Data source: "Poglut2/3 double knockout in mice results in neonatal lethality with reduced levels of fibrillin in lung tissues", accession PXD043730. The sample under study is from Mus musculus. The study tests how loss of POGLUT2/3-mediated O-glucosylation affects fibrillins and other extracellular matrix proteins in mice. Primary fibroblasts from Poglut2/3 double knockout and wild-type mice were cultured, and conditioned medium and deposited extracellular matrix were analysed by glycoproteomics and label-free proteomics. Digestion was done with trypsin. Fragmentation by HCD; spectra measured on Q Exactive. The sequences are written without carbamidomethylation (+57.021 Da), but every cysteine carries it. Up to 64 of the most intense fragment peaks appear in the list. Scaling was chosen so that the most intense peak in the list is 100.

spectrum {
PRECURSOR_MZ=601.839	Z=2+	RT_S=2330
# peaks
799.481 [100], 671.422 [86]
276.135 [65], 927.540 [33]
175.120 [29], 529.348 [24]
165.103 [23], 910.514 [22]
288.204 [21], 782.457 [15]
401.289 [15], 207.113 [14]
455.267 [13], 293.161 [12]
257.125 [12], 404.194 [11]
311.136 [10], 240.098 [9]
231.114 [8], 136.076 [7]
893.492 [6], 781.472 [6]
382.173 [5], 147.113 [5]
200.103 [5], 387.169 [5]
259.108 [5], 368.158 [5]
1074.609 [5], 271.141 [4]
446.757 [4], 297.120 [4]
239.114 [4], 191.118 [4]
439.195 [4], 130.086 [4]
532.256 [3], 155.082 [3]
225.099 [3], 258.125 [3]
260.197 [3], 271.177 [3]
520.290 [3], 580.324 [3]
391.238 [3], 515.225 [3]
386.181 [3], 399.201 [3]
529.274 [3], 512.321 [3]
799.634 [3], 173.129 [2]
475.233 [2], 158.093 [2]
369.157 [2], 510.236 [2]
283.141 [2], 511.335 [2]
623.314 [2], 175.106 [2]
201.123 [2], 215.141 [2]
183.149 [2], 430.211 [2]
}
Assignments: 175.120 = y1 +R | 288.204 = y2 +L | 401.289 = y3 +I | 529.348 = y4 +Q | 671.422 = y6 +AA | 799.481 = y7 +Q | 927.540 = y8 +Q | 1074.609 = y9 +F | 276.135 = b3 +GAF | 404.194 = b4 +Q | 532.256 = b5 +Q | 158.093 = y1-NH3 | 271.177 = y2-NH3 | 511.335 = y4-H2O | 512.321 = y4-NH3 | 782.457 = y7-NH3 | 910.514 = y8-NH3 | 258.125 = b3-H2O | 386.181 = b4-H2O | 387.169 = b4-NH3 | 515.225 = b5-NH3 | 200.103 = internal QA | 257.125 = internal QQ | 271.141 = internal QAA | 399.201 = internal QQAA | 475.233 = internal AFQQ
Candidates:
1. GAFQQAAQILR (almost certain)
PTMs: none | Elemental formula: C53H87N17O15 | Calculated mass: 1201.6568 Da | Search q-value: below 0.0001 | Taxon: Mus musculus | Order taken from the database: G1-A2